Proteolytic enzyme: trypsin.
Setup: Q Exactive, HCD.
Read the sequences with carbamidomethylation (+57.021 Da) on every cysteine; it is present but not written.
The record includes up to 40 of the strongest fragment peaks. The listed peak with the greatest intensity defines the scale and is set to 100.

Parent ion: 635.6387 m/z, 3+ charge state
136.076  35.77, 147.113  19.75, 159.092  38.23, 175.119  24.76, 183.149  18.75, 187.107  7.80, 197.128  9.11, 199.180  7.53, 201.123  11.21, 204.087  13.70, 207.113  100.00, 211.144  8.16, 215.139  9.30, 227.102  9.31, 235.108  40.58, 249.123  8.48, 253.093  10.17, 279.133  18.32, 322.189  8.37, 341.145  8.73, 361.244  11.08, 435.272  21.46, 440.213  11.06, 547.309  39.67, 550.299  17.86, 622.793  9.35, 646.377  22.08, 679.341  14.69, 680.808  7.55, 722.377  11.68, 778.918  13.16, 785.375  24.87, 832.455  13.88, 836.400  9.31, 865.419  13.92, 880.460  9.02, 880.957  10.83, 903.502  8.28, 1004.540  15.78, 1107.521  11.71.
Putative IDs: {"SFTPIDHNQWEDIFR": "99%"}
Modifications: none
Chemical formula: C87H121N23O26
Theoretical neutral mass: 1903.8853 Da
Bonds covered: 10 of 14
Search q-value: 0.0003
Residues whose order the peaks leave open: S1-F2, P4-D6, N8-Q9
Peak identities:
136.076  35.77 (n/a), 147.113  19.75 (n/a), 159.092  38.23 (immonium W), 175.119  24.76 (y1), 183.149  18.75 (int(PI-28)), 187.107  7.80 (n/a), 197.128  9.11 (n/a), 199.180  7.53 (n/a), 201.123  11.21 (n/a), 204.087  13.70 (n/a), 207.113  100.00 (a2), 211.144  8.16 (int(PI)), 215.139  9.30 (n/a), 227.102  9.31 (n/a), 235.108  40.58 (b2), 249.123  8.48 (int(FT)), 253.093  10.17 (int(DH)), 279.133  18.32 (n/a), 322.189  8.37 (y2), 341.145  8.73 (n/a), 361.244  11.08 (n/a), 435.272  21.46 (y3), 440.213  11.06 (n/a), 547.309  39.67 (n/a), 550.299  17.86 (y4), 622.793  9.35 (y9^2), 646.377  22.08 (n/a), 679.341  14.69 (y5), 680.808  7.55 (n/a), 722.377  11.68 (n/a), 778.918  13.16 (n/a), 785.375  24.87 (y12^2), 832.455  13.88 (n/a), 836.400  9.31 (n/a), 865.419  13.92 (y6), 880.460  9.02 (n/a), 880.957  10.83 (n/a), 903.502  8.28 (n/a), 1004.540  15.78 (n/a), 1107.521  11.71 (y8).